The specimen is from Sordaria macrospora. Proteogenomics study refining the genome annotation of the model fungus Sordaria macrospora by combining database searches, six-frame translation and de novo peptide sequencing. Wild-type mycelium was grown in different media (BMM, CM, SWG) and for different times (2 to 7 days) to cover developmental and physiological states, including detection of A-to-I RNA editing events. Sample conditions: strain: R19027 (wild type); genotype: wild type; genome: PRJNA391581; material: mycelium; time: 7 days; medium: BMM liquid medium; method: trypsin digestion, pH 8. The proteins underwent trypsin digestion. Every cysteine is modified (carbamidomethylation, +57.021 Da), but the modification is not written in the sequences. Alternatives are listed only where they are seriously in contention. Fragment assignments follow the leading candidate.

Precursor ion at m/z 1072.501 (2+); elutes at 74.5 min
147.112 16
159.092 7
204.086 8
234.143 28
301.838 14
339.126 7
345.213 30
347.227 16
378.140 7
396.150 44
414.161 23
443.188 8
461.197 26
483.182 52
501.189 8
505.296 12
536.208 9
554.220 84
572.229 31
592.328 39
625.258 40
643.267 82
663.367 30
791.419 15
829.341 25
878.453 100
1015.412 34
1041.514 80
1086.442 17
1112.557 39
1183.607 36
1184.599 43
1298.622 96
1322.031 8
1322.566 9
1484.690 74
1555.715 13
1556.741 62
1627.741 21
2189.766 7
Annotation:
- 147.112: y1
- 234.143: y2
- 347.227: y3
- 505.296: y5
- 592.328: y6
- 663.367: y7
- 791.419: y8
- 878.453: y9
- 1041.514: y10
- 1112.557: y11
- 1298.622: y13
- 1484.690: y14
- 1555.715: y15
- 414.161: b5-NH3
- 501.189: b6-NH3
- 572.229: b7-NH3
- 643.267: b8-NH3
- 829.341: b9-NH3
- 1015.412: b11-NH3
- 1086.442: b12-NH3
- 159.092: imm W
Candidates, best first:
1) QASSGSAAWDAAYSQASSALSK (prob. 99%)
Theoretical neutral mass: 2142.9818 Da
Share of listed intensity explained: 60%
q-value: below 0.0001
Protein: Beta-glucosidase cel3A (SMACR_05638, A0A8S8ZIP8)
Protein's organism: Sordaria macrospora
Measured neutral mass: 2142.987 Da
Order not fixed by the main ion series: Q1-A7, D10-A11, S18-A19